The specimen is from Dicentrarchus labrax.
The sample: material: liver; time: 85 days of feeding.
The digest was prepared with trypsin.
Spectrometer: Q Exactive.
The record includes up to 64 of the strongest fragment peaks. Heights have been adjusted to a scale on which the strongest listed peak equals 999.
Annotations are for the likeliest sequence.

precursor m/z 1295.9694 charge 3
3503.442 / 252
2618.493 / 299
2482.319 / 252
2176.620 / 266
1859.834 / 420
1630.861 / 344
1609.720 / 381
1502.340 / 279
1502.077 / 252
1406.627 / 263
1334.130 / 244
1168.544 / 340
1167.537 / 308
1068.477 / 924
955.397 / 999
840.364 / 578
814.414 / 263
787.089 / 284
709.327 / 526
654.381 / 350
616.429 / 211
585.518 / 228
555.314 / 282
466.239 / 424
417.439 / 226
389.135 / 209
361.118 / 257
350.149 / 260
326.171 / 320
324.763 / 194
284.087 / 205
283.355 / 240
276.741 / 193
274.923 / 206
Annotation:
955.397 → y7
1068.477 → y8
840.364 → y6
709.327 → y5
466.239 → y3
1859.834 → y14
1609.720 → y12
654.381 → b6
1630.861 → b14
1168.544 → y9+i
326.171 → int(PEV)
1167.537 → y9
555.314 → b5
1406.627 → y11-NH3
350.149 → int(YW)
361.118 → int(C[+57.0215]EA)
1334.130 → y22^2
Match: DVLNLVYLC[+57.0215]EALNLPEVASYWQQVIDMNEYQR
Confidence in the match: 90%
Theoretical neutral mass: 3884.8753 Da; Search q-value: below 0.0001; Measured neutral mass: 3884.886 Da